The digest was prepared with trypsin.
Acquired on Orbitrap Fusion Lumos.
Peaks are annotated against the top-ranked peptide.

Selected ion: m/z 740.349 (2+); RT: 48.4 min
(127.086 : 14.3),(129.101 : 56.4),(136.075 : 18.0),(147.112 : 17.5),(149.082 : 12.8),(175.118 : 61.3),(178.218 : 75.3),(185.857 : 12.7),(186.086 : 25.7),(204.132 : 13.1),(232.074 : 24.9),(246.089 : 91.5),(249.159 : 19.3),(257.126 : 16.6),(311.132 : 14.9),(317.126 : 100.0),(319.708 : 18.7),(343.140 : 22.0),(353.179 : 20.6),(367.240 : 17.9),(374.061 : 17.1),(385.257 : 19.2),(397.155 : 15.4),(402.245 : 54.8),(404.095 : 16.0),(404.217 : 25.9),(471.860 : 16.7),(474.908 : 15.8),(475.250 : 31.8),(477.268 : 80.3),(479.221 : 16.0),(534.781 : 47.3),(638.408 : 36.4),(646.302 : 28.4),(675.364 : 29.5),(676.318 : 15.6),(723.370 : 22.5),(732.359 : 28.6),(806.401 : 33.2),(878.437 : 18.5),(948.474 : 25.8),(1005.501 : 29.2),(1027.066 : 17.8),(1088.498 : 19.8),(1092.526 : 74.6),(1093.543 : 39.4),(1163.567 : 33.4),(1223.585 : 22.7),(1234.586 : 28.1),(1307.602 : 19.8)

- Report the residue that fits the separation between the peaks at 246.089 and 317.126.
  Between the peaks lies a gap of 71.037, matching alanine (A), for which the residue mass is 71.037.

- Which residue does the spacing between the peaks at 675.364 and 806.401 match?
  The gap equals 131.037 and corresponds to methionine (M), which has a residue mass of 131.040.

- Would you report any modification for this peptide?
  No, none.

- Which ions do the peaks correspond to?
  147.112 y1+ +K | 404.217 y4+ +GAE | 475.250 y5+ +A | 675.364 y7+ +SL | 806.401 y8+ +M | 948.474 y10+ +AA | 1005.501 y11+ +G | 1092.526 y12+ +S | 1163.567 y13+ +A | 1234.586 y14+ +A | 246.089 b2+ +MN | 317.126 b3+ +A | 129.101 y1-H2O+

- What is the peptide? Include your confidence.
  - MNAASGAAMSLAGAEK, 99%

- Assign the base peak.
  m/z 317.126 is identified as b3+, representing the first 3 residues (MNA), charge 1+.

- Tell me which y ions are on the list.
  y1, y4, y5, y7, y8, y10, y11, y12, y13 and y14.

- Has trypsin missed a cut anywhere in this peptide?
  There are none.

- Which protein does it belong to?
  Amino acid transporter heavy chain SLC3A2 (SLC3A2, P08195), residues 125 to 140.